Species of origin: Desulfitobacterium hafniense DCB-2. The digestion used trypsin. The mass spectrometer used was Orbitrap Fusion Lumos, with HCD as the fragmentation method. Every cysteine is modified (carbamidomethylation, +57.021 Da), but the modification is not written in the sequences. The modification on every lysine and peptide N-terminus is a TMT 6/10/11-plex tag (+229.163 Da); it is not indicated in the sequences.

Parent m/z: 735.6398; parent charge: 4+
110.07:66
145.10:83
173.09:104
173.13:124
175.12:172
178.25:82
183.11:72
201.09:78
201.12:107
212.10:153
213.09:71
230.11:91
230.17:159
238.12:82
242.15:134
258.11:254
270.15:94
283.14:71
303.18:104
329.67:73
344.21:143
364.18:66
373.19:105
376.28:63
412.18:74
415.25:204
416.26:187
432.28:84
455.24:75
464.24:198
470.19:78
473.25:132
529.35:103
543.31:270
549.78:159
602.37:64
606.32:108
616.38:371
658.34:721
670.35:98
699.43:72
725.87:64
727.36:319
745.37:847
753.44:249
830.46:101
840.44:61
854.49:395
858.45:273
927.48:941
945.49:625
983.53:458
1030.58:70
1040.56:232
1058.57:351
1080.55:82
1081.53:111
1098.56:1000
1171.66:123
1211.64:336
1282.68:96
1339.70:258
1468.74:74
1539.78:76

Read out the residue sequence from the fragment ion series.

With m/z 735.6398 and charge 4+, the precursor has a neutral mass of 2938.530 Da.

With water plus a proton (19.018) as the starting point, the y ladder from the C-terminus reads:
y1 175.12: +156.10 = R
y2 303.18: +128.06 = Q
y3 416.26: +113.08 = L/I
y4 529.35: +113.09 = L/I
y5 616.38: +87.03 = S
y6 753.44: +137.06 = H
y7 854.49: +101.05 = T
y8 983.53: +129.04 = E
y9 1098.56: +115.03 = a mass that would fit D
y10 1211.64: +113.08 = L/I
y11 1282.68: +71.04 = A
y12 1339.70: +57.02 = G
y13 1468.74: +129.04 = E
y14 1539.78: +71.04 = A
Subtract the last y ion from the whole peptide (MH+): 1399.76 = a gap of unknown composition

Take a proton (1.007) as the start and read the b series from the N-terminus:
b1 344.21: +343.20 = N with the terminal +229.16
b2 415.25: +71.04 = A
b3 543.31: +128.06 = Q
b4 658.34: +115.03 = D
b5 745.37: +87.03 = S
b6 858.45: +113.08 = L/I
b7 945.49: +87.04 = S
b8 1058.57: +113.08 = L/I
b9 1171.66: +113.09 = L/I

Given the precursor mass, the b ion at 1171.66 and the y ion at 1539.78 break bonds that are 229.10 apart: possibly Q + T (order not shown)

Putting the steps together: NAQDSLSLL[229.10]AEGAL[115.03]ETHSLLQR. This is not a full sequence. I and L are not distinguished.

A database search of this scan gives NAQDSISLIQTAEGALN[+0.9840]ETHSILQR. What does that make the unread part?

Gap 229.10 -> QT (229.106)
Gap 115.03 -> N[+0.9840] (115.027)
Its calculated mass is 2938.520 Da, and the precursor gives 2938.530.

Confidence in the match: 99%
Peak labels: immonium H = 110.07, internal TA-CO = 145.10, internal TA = 173.09, internal SI-CO = 173.13, y1 = 175.12, internal SI-H2O = 183.11, internal AE = 201.09, internal SI = 201.12, internal QT-H2O = 212.10, internal QT = 230.11, intact tag = 230.17, internal IQ = 242.15, internal AEG = 258.11, y2 = 303.18, b1 = 344.21, b2 = 415.25, y3 = 416.26, y4 = 529.35, b3 = 543.31, y9²⁺ = 549.78, y10²⁺ = 606.32, y5 = 616.38, b4 = 658.34, y12²⁺ = 670.35, y13-H2O²⁺ = 725.87, b5-H2O = 727.36, b5 = 745.37, y6 = 753.44, a6 = 830.46, b6-H2O = 840.44, y7 = 854.49, b6 = 858.45, b7-H2O = 927.48, b7 = 945.49, y8 = 983.53, a8 = 1030.58, b8-H2O = 1040.56, b8 = 1058.57, y9-H2O = 1080.55, y9-NH3 = 1081.53, y9 = 1098.56, b9 = 1171.66, y10 = 1211.64, y11 = 1282.68, y12 = 1339.70, y13 = 1468.74, y14 = 1539.78